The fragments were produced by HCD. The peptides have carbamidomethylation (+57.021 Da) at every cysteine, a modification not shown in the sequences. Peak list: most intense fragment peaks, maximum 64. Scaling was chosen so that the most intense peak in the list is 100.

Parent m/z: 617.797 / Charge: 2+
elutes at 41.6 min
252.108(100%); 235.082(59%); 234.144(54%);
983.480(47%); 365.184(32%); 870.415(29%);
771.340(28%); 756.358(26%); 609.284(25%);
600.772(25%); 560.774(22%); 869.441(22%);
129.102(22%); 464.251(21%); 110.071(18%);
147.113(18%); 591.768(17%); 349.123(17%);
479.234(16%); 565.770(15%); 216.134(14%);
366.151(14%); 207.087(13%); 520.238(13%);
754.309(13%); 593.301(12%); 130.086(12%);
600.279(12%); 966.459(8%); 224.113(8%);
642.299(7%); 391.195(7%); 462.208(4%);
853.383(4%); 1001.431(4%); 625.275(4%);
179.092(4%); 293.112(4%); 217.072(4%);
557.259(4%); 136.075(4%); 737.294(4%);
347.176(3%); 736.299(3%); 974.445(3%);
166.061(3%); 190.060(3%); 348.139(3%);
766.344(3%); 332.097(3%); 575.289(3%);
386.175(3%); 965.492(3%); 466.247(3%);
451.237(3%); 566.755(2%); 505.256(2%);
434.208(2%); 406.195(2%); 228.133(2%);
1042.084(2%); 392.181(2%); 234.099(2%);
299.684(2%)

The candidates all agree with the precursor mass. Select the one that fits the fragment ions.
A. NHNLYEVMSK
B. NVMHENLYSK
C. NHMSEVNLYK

A; NHNLYEVMSK.

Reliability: 99%
Marked peaks:
mz,ion
147.113,y1
234.144,y2
365.184,y3
464.251,y4
593.301,y5
756.358,y6
869.441,y7
983.480,y8
560.774,y9++
252.108,b2
366.151,b3
479.234,b4
642.299,b5
771.340,b6
386.175,b6++
870.415,b7
129.102,y1-H2O
130.086,y1-NH3
216.134,y2-H2O
347.176,y3-H2O
575.289,y5-H2O
966.459,y8-NH3
234.099,b2-H2O
235.082,b2-NH3
348.139,b3-H2O
349.123,b3-NH3
462.208,b4-NH3
625.275,b5-NH3
754.309,b6-NH3
853.383,b7-NH3
224.113,a2
451.237,a4
609.284,precursor-NH3++
228.133,int. NL
293.112,int. YE
391.195,int. NLY
392.181,int. YEV
406.195,int. LYE
520.238,int. NLYE
110.071,imm(H)
136.075,imm(Y)